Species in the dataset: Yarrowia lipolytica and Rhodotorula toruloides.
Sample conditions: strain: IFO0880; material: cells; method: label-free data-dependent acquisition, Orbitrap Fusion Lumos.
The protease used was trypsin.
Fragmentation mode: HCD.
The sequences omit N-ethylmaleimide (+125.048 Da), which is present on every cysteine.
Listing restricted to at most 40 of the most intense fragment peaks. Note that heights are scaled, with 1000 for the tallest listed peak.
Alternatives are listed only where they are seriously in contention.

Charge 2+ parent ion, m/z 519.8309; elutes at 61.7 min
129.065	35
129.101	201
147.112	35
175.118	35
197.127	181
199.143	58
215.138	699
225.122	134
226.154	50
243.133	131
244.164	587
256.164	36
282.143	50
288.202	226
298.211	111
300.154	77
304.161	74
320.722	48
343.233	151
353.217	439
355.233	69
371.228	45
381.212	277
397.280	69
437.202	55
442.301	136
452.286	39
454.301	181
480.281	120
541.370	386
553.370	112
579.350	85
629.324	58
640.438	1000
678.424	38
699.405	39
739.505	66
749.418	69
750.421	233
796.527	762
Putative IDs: {"EIGVVVVVPK": "very strong"}
Chemical formula: C49H87N11O13
Share of listed intensity explained: 77%
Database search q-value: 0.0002
Neutral mass: 1037.647 Da
Residues the ladder does not order: E1-I2
Ion assignments:
m/z 640.438: y6
m/z 796.527: y8
m/z 215.138: a2
m/z 244.164: y2
m/z 541.370: y5
m/z 381.212: b4-H2O
m/z 129.101: y1-H2O
m/z 197.127: internal-VP
m/z 343.233: y3
m/z 442.301: y4
m/z 225.122: b2-H2O
m/z 243.133: b2
m/z 480.281: b5-H2O
m/z 298.211: internal-VVV
m/z 579.350: b6-H2O
m/z 300.154: b3
m/z 355.233: internal-GVVV
m/z 397.280: internal-VVVV
m/z 739.505: y7
m/z 199.143: internal-VV
m/z 226.154: y2-H2O
m/z 282.143: b3-H2O
m/z 320.722: y6++
m/z 256.164: internal-GVV
m/z 147.112: y1